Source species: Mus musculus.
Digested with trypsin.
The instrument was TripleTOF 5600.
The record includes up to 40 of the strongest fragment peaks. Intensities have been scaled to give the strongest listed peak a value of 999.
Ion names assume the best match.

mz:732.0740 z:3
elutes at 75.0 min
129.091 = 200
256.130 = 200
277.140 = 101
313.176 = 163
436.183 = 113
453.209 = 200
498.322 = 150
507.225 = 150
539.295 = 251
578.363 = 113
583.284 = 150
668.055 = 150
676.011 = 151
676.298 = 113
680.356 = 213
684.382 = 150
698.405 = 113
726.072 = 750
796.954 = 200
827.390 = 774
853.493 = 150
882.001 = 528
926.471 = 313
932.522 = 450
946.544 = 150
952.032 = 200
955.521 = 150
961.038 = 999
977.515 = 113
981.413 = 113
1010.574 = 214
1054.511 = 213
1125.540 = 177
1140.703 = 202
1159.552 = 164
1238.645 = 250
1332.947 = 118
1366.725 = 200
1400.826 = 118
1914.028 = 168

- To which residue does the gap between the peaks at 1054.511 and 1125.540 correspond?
  Subtraction gives 71.029, which matches the residue mass of alanine (A) (71.037).

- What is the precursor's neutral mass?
  2193.200 Da, the result of (m/z minus 1.00728) times 3.

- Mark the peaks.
  b3-H2O = 256.130 | precursor-H2O^3 = 726.072 | y14^2 = 796.954 | y7 = 827.390 | y15^2 = 853.493 | y16^2 = 882.001 | y8 = 926.471 | y17^2 = 932.522 | y18-H2O^2 = 952.032 | y18^2 = 961.038 | y19^2 = 1010.574 | y9 = 1054.511 | y10 = 1125.540 | b12 = 1140.703 | y11 = 1238.645 | y12 = 1366.725

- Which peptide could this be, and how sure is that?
    SSVGTGLLLKLAQVFSDMISK (prob. 0.99)